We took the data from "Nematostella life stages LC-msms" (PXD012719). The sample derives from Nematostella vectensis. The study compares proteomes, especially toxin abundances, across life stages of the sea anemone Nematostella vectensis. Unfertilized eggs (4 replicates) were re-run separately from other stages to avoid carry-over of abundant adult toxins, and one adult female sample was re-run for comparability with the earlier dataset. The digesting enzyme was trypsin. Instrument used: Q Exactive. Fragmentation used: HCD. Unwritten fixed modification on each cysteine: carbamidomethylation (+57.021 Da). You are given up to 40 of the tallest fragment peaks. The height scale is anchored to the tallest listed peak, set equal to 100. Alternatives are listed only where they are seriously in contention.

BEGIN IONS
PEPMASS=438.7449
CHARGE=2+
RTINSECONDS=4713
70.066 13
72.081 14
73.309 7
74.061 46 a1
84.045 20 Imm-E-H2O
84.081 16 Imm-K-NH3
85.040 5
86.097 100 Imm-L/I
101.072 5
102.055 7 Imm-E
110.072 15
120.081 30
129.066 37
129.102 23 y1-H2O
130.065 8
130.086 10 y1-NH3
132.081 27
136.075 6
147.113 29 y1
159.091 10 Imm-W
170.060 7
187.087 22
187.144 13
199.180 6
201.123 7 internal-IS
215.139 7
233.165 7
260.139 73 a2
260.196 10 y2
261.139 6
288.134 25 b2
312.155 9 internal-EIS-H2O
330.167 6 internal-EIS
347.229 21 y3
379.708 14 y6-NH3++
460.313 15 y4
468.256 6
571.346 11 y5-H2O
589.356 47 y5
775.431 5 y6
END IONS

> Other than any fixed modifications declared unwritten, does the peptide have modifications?
No, there is none to report.

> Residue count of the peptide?
The peptide has 7 residues.

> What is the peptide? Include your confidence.
TWEISIK
Posterior probability: 99%

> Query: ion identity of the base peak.
At m/z 86.097: Imm-L/I, corresponding to the immonium ion of leucine or isoleucine.